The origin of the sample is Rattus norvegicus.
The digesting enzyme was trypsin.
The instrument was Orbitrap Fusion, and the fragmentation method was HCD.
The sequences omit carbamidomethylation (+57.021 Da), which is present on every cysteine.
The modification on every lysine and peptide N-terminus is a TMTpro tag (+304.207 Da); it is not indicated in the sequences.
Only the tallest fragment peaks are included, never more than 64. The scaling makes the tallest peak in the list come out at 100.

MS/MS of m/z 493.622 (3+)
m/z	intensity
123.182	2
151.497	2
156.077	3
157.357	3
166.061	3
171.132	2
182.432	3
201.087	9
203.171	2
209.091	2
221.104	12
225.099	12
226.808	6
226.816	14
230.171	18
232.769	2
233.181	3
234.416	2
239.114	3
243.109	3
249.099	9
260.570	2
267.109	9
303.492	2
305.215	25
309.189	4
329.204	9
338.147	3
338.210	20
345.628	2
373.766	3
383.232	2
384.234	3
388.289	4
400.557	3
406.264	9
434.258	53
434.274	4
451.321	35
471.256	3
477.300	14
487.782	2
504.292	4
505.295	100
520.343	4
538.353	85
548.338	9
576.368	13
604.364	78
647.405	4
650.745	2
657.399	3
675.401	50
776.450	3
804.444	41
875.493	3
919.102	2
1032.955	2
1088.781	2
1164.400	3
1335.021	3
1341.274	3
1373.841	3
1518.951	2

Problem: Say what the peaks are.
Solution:
ion	m/z
b2	505.295
y2	538.353
b3	604.364
b1	434.258
b4	675.401
b5	804.444
y1	451.321
cleaved tag	305.215
y3(2+)	338.210
a2	477.300
a3	576.368
int(HS)	225.099
y3-H2O(2+)	329.204
int(AE)	201.087
a1	406.264
int(EH)	267.109
int(EH-H2O)	249.099
y2-H2O	520.343
a4	647.405
int(AEH)	338.147
a5	776.450
b6(2+)	471.256
int(EH-CO)	239.114
y3-H2O	657.399
y5	875.493
y6(2+)	487.782

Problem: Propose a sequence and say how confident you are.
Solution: {"EAVAEHSK": "confident"}

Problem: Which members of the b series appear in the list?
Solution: b1, b2, b3, b4, b5 and b6.

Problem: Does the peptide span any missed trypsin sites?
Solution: Missed cleavages: none.